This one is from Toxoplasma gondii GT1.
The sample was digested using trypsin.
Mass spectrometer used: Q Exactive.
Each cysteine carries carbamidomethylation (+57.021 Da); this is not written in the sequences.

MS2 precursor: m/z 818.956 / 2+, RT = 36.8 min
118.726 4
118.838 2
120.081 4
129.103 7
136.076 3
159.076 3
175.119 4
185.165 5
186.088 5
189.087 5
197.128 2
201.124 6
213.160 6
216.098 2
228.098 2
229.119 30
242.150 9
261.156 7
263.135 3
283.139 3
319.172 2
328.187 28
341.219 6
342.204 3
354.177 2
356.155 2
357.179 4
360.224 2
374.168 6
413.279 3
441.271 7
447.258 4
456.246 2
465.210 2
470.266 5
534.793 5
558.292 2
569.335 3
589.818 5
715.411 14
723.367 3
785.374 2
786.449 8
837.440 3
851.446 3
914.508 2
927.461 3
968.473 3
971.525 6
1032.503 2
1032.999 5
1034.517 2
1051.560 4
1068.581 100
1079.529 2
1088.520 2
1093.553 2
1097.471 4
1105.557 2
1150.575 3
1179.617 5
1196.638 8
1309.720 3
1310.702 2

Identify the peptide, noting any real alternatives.
VEVLQPGQAPSVLGSR
Posterior probability: 99%

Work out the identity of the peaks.
y1 = 175.119, y3 = 319.172, y7 = 715.411, y8 = 786.449, y9 = 914.508, y10 = 971.525, y11 = 1068.581, y11++ = 534.793, y12 = 1196.638, y13 = 1309.720, b2 = 229.119, b3 = 328.187, b4 = 441.271, b5 = 569.335, y11-NH3 = 1051.560, y12-NH3 = 1179.617, y12-H2O++ = 589.818, a2 = 201.124, a4 = 413.279, internal VL-CO = 185.165, internal GQ = 186.088, internal VL = 213.160, internal LQ = 242.150, internal QPG = 283.139, internal VLQ = 341.219, internal EVL = 342.204, internal PGQA = 354.177

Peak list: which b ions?
b2, b3, b4 and b5.